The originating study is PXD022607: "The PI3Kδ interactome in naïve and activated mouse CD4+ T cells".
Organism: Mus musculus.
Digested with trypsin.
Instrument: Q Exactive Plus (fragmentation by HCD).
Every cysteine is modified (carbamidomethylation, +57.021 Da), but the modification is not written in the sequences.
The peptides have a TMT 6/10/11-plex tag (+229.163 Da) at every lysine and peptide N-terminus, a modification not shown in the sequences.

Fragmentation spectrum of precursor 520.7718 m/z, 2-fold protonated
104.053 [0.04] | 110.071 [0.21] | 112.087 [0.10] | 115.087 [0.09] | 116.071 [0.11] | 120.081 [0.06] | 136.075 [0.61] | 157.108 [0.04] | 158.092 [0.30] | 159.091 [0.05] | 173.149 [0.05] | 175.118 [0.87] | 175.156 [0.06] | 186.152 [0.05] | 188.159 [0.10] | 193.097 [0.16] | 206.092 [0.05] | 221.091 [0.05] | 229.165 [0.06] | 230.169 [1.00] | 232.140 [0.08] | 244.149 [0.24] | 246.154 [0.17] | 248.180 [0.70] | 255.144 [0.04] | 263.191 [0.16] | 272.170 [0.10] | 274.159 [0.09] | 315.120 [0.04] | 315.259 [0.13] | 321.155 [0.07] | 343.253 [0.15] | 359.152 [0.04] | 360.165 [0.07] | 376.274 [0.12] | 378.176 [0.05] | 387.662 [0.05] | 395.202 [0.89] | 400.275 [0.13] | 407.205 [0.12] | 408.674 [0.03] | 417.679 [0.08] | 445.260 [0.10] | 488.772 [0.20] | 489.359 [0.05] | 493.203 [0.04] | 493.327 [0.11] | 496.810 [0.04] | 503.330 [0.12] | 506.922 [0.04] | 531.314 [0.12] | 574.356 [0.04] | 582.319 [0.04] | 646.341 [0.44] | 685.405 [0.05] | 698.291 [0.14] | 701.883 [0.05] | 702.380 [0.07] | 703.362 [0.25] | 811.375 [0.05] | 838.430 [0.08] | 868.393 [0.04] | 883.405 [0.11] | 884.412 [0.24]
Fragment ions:
- 175.118: y1
- 395.202: y3
- 400.275: b2
- 531.314: b3
- 646.341: b4
- 703.362: b5
- 157.108: y1-H2O
- 158.092: y1-NH3
- 321.155: y2-NH3
- 378.176: y3-NH3
- 493.203: y4-NH3
- 104.053: imm(M)
- 112.087: imm(R-NH3)
- 136.075: imm(Y)
- 230.169: cleaved tag
Top candidate: GLMN[Deamidated]GYR
How sure: 70%
Could also be: LGMN[Deamidated]GYR (confidence 25%)
The order of two neighbouring residues is in doubt.
Neutral mass: 1039.529 Da